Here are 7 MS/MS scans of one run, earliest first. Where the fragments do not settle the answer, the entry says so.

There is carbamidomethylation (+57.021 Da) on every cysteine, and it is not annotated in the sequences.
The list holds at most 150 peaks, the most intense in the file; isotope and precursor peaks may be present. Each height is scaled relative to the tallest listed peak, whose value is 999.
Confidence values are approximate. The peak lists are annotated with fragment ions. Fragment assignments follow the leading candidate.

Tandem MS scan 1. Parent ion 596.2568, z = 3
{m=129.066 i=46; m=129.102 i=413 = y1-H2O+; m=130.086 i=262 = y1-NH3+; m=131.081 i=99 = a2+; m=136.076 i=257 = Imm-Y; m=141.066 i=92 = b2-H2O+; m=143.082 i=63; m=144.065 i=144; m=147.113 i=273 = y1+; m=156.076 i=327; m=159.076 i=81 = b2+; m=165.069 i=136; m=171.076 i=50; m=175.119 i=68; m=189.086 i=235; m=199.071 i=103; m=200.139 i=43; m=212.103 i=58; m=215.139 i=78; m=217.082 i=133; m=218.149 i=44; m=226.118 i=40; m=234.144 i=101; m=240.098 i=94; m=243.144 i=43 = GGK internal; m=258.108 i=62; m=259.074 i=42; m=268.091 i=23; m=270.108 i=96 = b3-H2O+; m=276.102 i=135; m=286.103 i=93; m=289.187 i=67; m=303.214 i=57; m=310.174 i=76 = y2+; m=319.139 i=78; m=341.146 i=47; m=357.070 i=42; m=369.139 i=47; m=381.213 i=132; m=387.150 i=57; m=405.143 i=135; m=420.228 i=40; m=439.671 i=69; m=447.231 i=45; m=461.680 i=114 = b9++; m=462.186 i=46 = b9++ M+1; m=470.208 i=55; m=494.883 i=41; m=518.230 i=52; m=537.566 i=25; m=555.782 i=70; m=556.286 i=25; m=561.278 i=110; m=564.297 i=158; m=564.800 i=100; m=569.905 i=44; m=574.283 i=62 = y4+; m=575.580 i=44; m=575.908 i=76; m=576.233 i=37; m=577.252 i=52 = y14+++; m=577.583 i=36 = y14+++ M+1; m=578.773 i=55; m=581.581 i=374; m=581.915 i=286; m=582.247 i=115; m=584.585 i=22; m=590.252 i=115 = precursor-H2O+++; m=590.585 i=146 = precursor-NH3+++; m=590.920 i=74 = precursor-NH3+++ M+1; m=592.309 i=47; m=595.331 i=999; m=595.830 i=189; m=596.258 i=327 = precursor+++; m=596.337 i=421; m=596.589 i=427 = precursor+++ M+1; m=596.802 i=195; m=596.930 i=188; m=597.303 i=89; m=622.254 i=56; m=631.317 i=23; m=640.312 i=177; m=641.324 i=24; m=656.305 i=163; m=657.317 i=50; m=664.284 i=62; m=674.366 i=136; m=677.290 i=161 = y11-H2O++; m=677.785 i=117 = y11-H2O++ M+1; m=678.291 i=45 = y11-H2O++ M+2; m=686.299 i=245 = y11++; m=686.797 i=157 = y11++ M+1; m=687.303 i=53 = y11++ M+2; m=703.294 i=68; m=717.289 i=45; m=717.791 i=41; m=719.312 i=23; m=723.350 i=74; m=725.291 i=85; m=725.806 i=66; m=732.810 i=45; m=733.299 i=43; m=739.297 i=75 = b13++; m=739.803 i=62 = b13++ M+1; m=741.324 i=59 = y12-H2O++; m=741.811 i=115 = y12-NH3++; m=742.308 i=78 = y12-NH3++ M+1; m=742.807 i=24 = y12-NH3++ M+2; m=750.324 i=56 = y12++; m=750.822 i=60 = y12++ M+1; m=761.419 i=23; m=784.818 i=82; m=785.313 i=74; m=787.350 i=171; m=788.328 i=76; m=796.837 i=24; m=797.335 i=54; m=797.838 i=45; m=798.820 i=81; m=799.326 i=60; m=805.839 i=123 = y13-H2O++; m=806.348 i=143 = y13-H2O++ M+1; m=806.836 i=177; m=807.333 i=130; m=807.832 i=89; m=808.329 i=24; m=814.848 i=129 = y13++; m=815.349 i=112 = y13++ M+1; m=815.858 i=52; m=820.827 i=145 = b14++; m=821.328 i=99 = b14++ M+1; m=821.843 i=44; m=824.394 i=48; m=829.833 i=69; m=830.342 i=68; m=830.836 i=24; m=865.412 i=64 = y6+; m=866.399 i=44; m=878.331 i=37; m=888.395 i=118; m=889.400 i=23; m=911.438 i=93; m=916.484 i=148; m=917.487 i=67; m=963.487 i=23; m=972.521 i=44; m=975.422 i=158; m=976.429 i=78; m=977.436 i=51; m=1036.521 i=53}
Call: GTEQPEGGKYQTYYK + a calcium ion in place of two protons (+37.947 Da) (site open)
Confidence in the match: fairly confident
Protein match: Uncharacterized protein (A0A7M7G0T6) | Location: 778-792 | Organism: Nasonia vitripennis

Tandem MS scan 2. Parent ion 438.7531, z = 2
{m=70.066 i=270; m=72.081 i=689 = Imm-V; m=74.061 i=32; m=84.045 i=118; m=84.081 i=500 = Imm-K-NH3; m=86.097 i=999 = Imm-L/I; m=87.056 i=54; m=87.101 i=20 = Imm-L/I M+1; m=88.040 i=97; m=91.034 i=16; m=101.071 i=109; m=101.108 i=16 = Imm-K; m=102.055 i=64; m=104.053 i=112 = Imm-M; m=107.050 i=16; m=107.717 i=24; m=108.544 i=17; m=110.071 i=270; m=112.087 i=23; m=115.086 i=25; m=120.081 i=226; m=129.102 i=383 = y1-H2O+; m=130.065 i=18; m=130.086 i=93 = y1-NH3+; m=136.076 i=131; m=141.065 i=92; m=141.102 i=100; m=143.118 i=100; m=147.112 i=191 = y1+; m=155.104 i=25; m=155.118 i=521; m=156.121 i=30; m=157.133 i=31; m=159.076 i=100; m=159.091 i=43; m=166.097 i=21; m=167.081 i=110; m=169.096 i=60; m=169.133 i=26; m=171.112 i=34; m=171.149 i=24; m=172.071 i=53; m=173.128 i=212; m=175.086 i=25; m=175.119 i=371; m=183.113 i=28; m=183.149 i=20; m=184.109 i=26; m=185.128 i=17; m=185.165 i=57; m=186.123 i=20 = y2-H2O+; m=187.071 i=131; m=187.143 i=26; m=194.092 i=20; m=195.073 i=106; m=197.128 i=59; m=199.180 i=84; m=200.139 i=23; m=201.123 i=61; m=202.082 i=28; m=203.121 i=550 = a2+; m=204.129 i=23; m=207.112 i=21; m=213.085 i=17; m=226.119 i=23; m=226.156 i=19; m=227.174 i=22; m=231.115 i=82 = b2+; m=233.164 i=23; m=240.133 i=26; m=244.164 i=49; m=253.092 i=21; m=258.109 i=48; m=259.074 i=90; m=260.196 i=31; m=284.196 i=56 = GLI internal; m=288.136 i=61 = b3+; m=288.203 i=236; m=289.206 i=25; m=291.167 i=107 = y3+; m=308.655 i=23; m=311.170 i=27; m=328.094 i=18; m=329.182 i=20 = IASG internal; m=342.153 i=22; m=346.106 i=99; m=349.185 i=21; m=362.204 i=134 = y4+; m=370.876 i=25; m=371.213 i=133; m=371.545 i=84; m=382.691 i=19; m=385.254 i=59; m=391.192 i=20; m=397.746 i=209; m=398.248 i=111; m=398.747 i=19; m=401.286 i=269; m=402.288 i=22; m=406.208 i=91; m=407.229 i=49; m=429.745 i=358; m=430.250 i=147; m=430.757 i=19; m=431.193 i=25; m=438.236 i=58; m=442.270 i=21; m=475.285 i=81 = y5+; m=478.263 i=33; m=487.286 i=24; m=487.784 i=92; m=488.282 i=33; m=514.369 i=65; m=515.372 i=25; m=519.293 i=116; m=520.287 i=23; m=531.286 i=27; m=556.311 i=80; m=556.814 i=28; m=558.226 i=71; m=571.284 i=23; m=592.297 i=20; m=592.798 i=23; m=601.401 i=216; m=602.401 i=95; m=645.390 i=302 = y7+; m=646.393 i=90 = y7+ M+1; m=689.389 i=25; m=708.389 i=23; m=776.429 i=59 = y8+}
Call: VMGLIASGK with an M+1 precursor
Confidence in the match: fairly confident
PTMs: none | Elemental formula: C38H70N10O11S | Protein match: Aldehyde dehydrogenase domain-containing protein (A0A7M7QWC3) | Location: 343-351 | Organism: Nasonia vitripennis

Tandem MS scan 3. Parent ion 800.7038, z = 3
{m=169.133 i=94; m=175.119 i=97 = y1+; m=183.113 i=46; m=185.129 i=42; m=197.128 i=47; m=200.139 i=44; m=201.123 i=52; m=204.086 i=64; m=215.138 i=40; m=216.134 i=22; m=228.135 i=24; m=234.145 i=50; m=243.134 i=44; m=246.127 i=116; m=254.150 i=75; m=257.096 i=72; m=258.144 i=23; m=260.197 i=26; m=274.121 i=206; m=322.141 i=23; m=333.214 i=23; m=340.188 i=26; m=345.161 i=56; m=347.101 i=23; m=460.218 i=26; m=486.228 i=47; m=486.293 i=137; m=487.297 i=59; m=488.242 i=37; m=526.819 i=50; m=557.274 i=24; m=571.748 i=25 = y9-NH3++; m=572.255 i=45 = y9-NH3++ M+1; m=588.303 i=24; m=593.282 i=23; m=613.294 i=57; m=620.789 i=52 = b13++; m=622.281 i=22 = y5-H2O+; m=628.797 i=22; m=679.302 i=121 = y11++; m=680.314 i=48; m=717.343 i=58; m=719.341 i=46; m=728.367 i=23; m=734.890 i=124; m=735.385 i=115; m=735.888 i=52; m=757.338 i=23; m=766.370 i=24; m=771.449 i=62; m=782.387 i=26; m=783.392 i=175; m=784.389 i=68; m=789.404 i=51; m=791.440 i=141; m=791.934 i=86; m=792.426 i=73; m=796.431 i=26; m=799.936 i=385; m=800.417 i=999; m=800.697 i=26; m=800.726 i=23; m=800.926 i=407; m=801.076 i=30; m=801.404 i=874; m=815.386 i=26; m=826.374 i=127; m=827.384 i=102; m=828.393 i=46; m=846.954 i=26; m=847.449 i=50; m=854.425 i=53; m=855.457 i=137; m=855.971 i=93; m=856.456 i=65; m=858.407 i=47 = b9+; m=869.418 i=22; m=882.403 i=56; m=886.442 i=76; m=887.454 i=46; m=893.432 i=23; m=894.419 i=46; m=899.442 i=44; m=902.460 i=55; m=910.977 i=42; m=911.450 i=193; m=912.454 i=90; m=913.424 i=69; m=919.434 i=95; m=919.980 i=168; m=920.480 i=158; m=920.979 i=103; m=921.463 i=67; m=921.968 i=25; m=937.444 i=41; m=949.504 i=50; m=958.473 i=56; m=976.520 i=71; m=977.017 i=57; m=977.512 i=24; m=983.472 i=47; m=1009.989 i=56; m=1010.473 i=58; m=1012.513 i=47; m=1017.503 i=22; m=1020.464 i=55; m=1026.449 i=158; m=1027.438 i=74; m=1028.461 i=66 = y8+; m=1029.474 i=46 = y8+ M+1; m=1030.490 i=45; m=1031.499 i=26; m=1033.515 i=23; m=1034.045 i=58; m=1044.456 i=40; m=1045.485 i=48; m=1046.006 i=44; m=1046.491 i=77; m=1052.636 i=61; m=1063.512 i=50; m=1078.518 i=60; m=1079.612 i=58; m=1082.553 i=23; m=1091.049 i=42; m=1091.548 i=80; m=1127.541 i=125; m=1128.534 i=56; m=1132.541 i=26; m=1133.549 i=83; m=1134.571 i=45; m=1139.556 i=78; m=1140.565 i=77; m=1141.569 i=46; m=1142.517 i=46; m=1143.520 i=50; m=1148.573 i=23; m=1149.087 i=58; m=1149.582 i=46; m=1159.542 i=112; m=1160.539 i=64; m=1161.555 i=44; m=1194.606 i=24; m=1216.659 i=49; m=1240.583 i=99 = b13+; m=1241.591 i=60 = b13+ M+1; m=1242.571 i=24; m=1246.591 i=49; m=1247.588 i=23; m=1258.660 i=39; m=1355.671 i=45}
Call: LHHGTAGPSSPTPMPYQSYSQR with an M+1 precursor
Confidence in the match: tentative

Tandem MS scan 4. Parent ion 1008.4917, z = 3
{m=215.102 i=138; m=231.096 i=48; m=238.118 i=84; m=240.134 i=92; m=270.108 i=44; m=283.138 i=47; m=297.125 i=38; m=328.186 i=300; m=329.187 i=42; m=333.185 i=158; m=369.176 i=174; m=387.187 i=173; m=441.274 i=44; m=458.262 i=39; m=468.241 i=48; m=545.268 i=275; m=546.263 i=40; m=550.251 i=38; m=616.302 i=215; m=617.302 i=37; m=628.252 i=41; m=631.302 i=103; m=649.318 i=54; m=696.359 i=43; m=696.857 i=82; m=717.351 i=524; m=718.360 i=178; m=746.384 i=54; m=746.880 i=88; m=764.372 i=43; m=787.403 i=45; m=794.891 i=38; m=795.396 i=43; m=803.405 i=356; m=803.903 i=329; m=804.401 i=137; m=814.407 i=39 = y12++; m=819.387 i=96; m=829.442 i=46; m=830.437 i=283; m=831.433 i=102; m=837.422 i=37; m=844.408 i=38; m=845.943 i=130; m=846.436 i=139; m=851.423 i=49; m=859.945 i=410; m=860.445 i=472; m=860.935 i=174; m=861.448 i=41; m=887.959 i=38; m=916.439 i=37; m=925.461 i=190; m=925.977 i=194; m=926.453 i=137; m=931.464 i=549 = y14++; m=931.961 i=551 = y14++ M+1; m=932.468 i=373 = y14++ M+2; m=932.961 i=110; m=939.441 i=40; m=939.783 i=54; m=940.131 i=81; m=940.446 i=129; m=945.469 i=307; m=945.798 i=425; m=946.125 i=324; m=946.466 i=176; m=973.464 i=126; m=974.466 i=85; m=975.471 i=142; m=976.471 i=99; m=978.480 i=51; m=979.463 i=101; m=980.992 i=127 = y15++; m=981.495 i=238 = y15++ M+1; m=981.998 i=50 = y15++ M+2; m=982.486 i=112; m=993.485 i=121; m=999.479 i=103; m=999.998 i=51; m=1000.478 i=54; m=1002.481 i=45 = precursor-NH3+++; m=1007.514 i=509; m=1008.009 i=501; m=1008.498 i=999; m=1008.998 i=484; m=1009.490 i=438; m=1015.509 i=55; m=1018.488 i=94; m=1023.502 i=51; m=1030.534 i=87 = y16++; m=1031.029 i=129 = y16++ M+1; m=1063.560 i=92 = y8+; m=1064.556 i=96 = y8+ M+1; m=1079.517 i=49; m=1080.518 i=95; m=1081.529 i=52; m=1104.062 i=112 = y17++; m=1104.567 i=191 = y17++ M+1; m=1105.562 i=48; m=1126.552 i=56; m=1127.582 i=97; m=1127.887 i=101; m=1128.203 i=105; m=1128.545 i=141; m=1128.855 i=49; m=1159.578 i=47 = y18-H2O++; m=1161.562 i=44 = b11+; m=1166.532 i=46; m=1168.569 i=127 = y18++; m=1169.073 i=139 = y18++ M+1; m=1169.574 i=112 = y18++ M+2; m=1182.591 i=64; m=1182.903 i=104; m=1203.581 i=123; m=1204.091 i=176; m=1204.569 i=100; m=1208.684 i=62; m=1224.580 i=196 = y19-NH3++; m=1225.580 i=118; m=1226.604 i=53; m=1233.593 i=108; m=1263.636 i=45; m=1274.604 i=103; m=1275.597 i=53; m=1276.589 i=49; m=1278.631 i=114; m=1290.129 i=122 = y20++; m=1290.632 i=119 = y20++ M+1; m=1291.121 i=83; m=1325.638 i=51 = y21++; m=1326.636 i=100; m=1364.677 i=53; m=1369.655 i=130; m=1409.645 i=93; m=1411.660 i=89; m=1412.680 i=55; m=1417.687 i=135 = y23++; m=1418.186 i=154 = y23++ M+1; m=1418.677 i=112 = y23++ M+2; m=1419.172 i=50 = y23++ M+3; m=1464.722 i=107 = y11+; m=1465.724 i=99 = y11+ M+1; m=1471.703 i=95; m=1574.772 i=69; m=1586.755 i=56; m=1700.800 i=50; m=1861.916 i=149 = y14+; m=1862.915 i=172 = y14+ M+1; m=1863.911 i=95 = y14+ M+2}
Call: STPSANEEFVVPHYTHYEELKELFR with an M+1 precursor
Confidence in the match: fairly confident
PTMs: none | Elemental formula: C138H200N34O43 | Protein match: Peptidase M14 domain-containing protein (A0A7M7QXF9) | Location: 22-46 | Organism: Nasonia vitripennis

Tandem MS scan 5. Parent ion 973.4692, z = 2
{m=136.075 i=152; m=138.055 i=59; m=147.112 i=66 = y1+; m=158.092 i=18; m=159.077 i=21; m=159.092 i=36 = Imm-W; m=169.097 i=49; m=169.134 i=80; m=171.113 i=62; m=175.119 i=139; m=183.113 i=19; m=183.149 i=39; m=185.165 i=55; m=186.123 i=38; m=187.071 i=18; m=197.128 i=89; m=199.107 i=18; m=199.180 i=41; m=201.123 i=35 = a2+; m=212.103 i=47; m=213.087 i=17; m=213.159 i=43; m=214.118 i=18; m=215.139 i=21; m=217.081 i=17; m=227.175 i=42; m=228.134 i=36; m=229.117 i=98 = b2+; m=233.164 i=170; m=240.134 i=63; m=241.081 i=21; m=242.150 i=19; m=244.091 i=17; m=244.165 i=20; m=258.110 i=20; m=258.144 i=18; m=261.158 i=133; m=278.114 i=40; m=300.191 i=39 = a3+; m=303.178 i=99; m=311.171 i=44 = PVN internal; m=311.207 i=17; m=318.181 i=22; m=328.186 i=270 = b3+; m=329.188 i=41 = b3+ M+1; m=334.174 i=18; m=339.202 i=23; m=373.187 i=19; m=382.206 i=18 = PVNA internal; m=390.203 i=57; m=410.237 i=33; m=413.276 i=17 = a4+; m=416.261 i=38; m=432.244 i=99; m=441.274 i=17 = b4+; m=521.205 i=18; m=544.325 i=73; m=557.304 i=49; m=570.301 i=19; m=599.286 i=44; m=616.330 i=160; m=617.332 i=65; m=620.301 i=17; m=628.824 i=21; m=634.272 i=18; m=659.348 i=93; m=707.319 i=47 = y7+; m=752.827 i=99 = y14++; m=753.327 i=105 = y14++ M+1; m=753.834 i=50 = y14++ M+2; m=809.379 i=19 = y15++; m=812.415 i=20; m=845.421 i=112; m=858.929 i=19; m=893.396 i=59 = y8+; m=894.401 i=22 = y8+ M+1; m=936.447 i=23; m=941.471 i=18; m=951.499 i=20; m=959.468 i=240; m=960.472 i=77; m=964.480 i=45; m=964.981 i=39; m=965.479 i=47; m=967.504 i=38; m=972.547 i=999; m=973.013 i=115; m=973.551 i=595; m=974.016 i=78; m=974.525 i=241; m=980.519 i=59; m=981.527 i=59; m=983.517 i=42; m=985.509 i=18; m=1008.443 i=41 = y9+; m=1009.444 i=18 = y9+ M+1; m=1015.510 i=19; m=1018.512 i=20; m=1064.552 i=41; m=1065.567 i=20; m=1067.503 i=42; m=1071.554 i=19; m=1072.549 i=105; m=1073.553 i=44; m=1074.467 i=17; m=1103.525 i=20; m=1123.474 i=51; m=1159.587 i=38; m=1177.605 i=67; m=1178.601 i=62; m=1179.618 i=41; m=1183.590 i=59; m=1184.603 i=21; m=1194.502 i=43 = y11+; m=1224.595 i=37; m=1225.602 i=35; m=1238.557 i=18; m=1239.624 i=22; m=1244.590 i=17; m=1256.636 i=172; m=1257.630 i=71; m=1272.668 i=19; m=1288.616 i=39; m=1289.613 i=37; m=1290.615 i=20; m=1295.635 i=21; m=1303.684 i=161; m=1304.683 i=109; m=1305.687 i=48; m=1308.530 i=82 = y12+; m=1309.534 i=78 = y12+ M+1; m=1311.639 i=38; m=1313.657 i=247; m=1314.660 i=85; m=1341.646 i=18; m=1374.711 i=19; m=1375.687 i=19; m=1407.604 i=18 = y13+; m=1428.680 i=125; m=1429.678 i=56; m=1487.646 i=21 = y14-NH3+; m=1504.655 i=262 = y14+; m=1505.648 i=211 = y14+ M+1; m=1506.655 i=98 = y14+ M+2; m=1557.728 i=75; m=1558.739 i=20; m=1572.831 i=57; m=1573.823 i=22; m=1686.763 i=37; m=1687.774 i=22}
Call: LDVLPVNADDWSDEASAK with an M+1 precursor
Confidence in the match: confident
PTMs: none | Elemental formula: C84H129N21O32

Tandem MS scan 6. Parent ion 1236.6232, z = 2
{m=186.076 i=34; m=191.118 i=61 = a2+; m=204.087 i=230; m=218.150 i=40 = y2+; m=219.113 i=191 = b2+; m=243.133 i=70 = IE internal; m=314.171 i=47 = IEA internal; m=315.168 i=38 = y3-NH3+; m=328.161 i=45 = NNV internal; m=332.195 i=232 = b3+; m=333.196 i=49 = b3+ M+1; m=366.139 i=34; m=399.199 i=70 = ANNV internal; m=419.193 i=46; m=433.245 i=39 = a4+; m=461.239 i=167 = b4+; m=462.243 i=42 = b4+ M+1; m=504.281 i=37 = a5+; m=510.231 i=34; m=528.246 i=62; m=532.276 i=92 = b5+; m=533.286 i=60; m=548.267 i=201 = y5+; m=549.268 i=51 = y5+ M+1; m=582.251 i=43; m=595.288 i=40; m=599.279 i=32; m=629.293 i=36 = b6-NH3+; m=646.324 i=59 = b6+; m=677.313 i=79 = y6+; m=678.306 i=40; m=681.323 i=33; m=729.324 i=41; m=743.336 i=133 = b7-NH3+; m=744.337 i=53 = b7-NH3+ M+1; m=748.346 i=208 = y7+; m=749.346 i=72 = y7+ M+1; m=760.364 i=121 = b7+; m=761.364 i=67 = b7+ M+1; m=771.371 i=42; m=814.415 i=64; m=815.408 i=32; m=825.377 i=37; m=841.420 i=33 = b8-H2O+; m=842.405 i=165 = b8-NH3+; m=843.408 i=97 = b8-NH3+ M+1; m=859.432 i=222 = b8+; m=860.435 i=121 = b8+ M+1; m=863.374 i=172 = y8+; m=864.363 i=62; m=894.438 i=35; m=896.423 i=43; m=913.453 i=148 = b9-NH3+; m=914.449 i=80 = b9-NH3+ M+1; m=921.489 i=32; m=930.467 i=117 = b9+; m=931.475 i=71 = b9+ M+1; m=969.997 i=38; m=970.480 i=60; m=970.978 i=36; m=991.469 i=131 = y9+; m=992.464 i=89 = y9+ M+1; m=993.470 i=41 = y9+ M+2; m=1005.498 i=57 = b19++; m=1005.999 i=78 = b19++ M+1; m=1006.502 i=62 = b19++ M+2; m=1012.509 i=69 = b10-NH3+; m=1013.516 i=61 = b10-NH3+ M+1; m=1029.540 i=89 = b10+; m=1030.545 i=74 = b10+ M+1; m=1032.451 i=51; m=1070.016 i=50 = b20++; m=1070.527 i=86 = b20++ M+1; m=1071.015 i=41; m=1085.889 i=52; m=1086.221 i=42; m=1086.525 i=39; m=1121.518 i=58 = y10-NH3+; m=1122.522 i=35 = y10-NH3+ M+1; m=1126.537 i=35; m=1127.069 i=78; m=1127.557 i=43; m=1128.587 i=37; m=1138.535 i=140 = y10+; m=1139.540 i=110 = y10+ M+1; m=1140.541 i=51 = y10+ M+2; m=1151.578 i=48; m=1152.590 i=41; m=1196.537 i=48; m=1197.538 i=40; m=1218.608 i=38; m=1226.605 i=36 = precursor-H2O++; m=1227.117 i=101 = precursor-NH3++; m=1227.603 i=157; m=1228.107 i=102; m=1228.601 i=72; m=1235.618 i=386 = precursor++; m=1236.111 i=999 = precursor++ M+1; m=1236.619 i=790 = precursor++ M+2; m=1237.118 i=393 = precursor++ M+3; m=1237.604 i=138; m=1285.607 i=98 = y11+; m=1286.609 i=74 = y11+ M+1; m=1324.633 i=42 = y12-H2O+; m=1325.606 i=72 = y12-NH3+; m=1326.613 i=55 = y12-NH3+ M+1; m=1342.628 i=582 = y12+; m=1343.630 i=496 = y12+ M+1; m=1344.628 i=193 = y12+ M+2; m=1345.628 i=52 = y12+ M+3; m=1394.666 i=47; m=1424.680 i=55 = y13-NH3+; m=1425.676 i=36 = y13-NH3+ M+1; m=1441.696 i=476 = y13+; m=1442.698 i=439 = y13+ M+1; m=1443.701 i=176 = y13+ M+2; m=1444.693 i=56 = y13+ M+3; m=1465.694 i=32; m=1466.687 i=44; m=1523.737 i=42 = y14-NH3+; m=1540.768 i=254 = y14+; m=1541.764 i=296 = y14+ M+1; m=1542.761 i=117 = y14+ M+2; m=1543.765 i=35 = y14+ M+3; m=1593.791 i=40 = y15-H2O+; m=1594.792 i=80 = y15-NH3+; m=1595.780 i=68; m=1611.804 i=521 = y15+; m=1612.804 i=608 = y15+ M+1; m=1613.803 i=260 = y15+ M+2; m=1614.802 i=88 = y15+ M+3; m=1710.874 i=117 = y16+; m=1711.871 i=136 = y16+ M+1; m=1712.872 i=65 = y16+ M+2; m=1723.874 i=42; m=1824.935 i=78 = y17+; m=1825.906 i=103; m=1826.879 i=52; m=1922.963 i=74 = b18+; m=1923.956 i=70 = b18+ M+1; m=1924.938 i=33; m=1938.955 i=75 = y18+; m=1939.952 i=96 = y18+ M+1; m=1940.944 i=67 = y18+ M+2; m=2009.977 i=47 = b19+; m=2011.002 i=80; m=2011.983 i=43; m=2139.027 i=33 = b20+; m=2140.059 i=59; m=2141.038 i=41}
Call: AFIEANNVAVVGFFKDAESENAK with an M+2 precursor
Confidence in the match: confident
PTMs: none | Elemental formula: C111H168N28O36 | Protein match: Protein disulfide-isomerase (100121753, A0A7M7G6G1) | Location: 147-169 | Organism: Nasonia vitripennis

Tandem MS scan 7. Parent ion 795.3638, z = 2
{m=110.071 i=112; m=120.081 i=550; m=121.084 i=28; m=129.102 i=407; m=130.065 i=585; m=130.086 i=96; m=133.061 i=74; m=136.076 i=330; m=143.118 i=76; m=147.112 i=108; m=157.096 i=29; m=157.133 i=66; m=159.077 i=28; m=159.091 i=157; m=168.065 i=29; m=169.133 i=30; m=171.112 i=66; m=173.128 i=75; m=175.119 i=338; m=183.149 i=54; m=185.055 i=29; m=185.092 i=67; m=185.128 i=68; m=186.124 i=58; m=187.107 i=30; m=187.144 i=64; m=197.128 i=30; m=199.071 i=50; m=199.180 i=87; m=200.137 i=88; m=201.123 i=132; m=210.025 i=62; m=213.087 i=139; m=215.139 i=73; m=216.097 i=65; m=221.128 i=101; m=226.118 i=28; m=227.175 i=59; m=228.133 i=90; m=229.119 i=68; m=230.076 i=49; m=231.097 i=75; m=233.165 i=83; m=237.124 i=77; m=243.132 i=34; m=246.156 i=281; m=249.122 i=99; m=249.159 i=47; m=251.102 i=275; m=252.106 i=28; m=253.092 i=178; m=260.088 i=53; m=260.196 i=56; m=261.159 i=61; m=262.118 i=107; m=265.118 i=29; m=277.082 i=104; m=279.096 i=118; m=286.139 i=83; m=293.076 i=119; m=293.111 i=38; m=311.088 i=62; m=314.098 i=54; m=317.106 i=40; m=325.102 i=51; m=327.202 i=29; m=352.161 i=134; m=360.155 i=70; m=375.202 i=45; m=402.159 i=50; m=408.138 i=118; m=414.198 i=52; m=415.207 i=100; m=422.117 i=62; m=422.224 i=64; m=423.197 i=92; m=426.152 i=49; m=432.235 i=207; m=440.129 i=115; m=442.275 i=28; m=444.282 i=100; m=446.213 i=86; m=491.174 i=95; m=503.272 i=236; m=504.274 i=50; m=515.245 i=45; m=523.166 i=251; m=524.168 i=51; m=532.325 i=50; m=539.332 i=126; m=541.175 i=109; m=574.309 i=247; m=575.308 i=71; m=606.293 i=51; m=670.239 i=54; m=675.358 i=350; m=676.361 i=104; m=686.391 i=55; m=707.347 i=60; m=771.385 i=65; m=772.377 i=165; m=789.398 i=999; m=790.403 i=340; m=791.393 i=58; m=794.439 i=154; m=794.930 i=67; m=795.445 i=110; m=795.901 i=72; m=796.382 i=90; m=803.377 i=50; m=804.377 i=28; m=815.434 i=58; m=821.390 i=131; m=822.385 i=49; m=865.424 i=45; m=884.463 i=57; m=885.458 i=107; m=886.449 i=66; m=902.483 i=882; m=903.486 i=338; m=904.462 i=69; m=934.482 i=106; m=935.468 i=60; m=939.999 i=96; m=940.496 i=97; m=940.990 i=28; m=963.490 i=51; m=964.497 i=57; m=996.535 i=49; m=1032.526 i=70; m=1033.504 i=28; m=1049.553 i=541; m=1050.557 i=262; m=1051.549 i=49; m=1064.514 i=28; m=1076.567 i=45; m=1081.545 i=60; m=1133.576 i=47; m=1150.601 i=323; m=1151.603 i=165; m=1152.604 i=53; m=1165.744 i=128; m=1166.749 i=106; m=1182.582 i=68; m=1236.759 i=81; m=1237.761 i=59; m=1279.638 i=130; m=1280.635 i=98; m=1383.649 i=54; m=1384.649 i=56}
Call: unknown

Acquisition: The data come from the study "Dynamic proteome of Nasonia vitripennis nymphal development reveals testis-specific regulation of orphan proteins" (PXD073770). The sample derives from Nasonia vitripennis. Cleaved with trypsin. Which instrument? Q Exactive HF.